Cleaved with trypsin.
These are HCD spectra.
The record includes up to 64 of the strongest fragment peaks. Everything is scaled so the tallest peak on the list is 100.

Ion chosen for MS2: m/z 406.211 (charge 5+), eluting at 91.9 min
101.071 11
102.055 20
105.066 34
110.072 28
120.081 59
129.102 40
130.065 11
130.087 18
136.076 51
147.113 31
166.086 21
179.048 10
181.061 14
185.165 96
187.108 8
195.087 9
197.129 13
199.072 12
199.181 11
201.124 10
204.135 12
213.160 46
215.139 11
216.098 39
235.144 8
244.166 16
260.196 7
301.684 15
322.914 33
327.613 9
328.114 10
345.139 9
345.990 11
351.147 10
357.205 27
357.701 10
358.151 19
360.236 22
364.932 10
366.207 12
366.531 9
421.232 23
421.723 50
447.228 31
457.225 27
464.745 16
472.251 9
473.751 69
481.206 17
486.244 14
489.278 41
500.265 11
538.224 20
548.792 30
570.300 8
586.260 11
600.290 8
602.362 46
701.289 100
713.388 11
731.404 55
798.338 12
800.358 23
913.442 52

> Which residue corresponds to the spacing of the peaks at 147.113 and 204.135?
Peak-to-peak difference 57.022; matches glycine (G), residue mass 57.021.

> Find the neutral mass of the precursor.
Applying (m/z − 1.00728) × 5 yields 2026.019 Da.

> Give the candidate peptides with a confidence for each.
IVYGHLDDPASQEIERGK - 0.99

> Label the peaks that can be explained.
101.071 Imm-Q, 102.055 Imm-E, 110.072 Imm-H, 129.102 y1-18, 130.087 y1-17, 136.076 Imm-Y, 147.113 y1, 185.165 a2, 187.108 y2-17, 195.087 internal GH, 204.135 y2, 213.160 b2, 216.098 internal SQ, 301.684 y5^2+, 328.114 internal DDP, 345.139 internal SQE, 357.205 y6-18^2+, 358.151 internal YGH, 360.236 y3, 366.207 y6^2+, 421.232 y7-18^2+, 421.723 y7-17^2+, 457.225 b8^2+, 464.745 y8-18^2+, 472.251 y4-17, 473.751 y8^2+, 481.206 internal HLDD, 489.278 y4, 500.265 y9-18^2+, 548.792 y10-18^2+, 570.300 b5, 602.362 y5, 713.388 y6-18, 731.404 y6, 913.442 b8

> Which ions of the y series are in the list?
y1, y2, y3, y4, y5, y6 and y8.

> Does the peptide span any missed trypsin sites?
Yes; the enzyme missed 1, after R16.

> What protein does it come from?
Aconitate hydratase, mitochondrial (ACO2, Q99798), residues 69 to 86.